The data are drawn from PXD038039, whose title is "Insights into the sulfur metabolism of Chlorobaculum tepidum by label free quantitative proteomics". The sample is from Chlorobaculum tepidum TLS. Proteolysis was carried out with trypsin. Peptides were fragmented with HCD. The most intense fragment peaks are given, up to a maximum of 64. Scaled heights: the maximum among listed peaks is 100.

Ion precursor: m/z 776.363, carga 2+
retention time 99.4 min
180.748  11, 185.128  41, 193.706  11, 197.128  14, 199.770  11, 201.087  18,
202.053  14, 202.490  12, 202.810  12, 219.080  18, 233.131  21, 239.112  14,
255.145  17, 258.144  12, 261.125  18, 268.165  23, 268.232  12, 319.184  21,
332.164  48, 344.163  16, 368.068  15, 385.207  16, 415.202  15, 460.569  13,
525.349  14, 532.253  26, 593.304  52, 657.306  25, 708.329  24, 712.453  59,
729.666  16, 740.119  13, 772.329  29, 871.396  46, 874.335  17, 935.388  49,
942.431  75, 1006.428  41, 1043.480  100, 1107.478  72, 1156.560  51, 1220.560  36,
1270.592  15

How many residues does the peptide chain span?
Number of residues: 13.

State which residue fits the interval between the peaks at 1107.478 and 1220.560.
A gap of 113.082 fits leucine or isoleucine (L/I), residue mass 113.084.

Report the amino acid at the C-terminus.
Residue: arginine (R).

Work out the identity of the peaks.
| m/z | ion |
|---|---|
| 1043.48 | y9-CH4SO |
| 942.43 | y8-CH4SO |
| 1107.48 | y9 |
| 593.30 | y5-CH4SO |
| 1156.56 | y10-CH4SO |
| 935.39 | y7 |
| 332.16 | b3 |
| 871.40 | y7-CH4SO |
| 1006.43 | y8 |
| 185.13 | b2 |
| 1220.56 | y10 |
| 772.33 | y6 |
| 657.31 | y5 |
| 708.33 | y6-CH4SO |
| 268.17 | b3-CH4SO |

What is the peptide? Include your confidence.
IAM(ox)LTAYDYTM(ox)AR
P(correct): 99%